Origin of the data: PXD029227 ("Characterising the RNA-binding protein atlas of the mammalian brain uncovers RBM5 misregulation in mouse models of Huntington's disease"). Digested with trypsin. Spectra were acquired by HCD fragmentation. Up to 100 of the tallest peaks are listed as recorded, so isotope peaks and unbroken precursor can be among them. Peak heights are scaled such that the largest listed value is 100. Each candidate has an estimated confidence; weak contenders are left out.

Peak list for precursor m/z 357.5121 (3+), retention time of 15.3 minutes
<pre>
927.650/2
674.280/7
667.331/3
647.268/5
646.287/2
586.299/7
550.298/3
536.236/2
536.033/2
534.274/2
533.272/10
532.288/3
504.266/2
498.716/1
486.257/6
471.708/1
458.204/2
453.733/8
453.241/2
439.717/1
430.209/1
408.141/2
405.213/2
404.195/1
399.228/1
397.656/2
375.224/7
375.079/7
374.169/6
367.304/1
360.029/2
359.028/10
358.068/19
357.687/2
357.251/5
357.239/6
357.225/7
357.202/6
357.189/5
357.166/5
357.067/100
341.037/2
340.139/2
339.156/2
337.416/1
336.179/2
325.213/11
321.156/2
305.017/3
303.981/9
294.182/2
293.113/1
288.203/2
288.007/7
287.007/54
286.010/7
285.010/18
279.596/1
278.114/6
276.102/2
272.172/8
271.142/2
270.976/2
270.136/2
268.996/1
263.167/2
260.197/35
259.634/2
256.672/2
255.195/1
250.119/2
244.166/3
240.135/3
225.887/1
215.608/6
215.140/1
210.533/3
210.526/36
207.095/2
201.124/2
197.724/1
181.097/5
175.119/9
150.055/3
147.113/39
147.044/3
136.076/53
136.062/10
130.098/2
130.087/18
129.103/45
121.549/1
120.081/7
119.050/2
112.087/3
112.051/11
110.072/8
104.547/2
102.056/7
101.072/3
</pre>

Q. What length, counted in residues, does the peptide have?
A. 8 amino acid residues.

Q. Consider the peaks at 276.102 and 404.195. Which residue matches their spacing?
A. Between the peaks lies a gap of 128.093, matching lysine (K), for which the residue mass is 128.095.

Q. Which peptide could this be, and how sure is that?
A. M(+15.99)QKYEDIK
Certainty: 0.99

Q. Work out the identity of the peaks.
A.
ion	m/z
imm Q	101.072
imm E	102.056
y1-H2O	129.103
y1-NH3	130.087
imm Y	136.076
y1	147.113
y2	260.197
b2	276.102
parent-CH4SO+++	336.179
b5-NH3++	340.139
y3	375.224
b6-NH3++	397.656
b3	404.195
internal YED	408.141
y7-H2O++	453.241
y7-NH3++	453.733
y4-H2O	486.257
y4	504.266
internal KYED	536.236
y5	667.331